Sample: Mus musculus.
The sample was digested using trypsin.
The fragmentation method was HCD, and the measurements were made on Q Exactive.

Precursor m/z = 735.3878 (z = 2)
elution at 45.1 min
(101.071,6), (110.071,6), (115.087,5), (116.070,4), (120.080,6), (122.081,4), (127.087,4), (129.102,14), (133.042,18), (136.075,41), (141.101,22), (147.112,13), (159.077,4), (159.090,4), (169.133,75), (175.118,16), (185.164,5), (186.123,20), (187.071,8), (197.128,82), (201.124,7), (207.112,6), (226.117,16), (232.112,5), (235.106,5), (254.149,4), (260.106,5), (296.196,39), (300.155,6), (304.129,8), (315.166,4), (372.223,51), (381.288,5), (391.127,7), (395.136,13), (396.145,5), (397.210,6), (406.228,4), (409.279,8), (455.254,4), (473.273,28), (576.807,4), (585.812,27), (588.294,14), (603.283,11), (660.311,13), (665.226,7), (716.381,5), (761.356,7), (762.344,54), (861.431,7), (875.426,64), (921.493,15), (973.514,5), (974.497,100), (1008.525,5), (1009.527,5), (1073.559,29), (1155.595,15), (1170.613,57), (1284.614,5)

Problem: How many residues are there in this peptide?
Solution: A total of 13 residues.

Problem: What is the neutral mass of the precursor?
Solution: The m/z less the proton mass (1.00728), all multiplied by 2, is 1468.761 Da.

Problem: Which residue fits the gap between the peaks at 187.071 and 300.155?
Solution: The residue matching the gap of 113.084 is leucine or isoleucine (L/I), residue mass 113.084.

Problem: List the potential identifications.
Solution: ADIPVVIC[Propionamide]DTPQK (90%)

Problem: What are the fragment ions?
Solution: immonium Q (101.071), y1-H2O (129.102), y1 (147.112), a2 (159.077), internal PV-CO (169.133), b2 (187.071), internal PV (197.128), internal PQ (226.117), internal PVV (296.196), b3 (300.155), y3 (372.223), internal C[Propionamide]DT (391.127), b4 (397.210), internal IPVV (409.279), y4 (473.273), y10-H2O++ (576.807), y10++ (585.812), y5 (588.294), y6 (762.344), y7 (875.426), y8 (974.497), y9 (1073.559), y10 (1170.613)

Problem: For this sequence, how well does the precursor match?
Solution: theoretical_mz=735.3871; error=+1.0 ppm.

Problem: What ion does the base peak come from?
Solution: The peak at m/z 974.497 is assigned to y8, which represents the last 8 residues (VICDTPQK), charge 1+.

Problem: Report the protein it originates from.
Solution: Long-chain-fatty-acid--CoA ligase 5 (Acsl5, Q8JZR0), residues 178 to 190.

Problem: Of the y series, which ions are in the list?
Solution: y1, y3, y4, y5, y6, y7, y8, y9 and y10.